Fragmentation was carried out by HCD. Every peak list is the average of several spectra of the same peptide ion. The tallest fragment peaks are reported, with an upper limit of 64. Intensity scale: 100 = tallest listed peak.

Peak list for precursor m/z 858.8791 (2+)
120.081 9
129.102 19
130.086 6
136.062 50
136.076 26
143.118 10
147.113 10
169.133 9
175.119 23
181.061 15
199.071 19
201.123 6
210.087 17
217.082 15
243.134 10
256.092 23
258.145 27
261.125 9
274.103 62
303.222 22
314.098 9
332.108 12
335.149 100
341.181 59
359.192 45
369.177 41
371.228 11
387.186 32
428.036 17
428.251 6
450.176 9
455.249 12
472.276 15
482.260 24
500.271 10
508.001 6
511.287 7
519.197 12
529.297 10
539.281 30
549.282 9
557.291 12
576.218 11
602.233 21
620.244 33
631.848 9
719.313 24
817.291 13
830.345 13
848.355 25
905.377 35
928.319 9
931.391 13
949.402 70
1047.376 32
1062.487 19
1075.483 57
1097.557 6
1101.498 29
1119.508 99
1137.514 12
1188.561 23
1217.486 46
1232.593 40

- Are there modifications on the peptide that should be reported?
  Yes, this peptide has phosphorylation on S12 and carbamidomethylation on C14.

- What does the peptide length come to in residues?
  The peptide is 15 residues long.

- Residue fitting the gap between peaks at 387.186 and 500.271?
  The gap comes to 113.085. The residue that fits is leucine or isoleucine (L/I), residue mass 113.084.

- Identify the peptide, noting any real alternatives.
  ESGLLGLTEVTS[+79.9663]DC[+57.0215]R
Assignment confidence: probable

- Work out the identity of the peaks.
  175.119 y1, 199.071 b2-H2O, 201.123 VT internal, 217.082 b2, 256.092 b3-H2O, 258.145 SGL internal, 274.103 b3, 335.149 y2, 359.192 a4, 369.177 b4-H2O, 371.228 SGLL internal, 387.186 b4, 450.176 y3, 472.276 a5, 482.260 b5-H2O, 500.271 b5, 519.197 y4-H3PO4, 529.297 a6, 539.281 b6-H2O, 557.291 b6, 620.244 y5-H3PO4, 719.313 y6-H3PO4, 817.291 y6, 848.355 y7-H3PO4, 928.319 y7-H2O, 949.402 y8-H3PO4, 1047.376 y8, 1062.487 y9-H3PO4, 1119.508 y10-H3PO4, 1217.486 y10, 1232.593 y11-H3PO4

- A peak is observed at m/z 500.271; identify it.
  The signal at m/z 500.271 is annotated b5: the first 5 residues (ESGLL), charge 1+.

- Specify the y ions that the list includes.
  y1, y2, y3, y6, y8 and y10.

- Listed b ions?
  b2, b3, b4, b5 and b6.

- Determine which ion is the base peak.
  Peak at m/z 335.149, assigned y2: the last 2 residues (CR), charge 1+.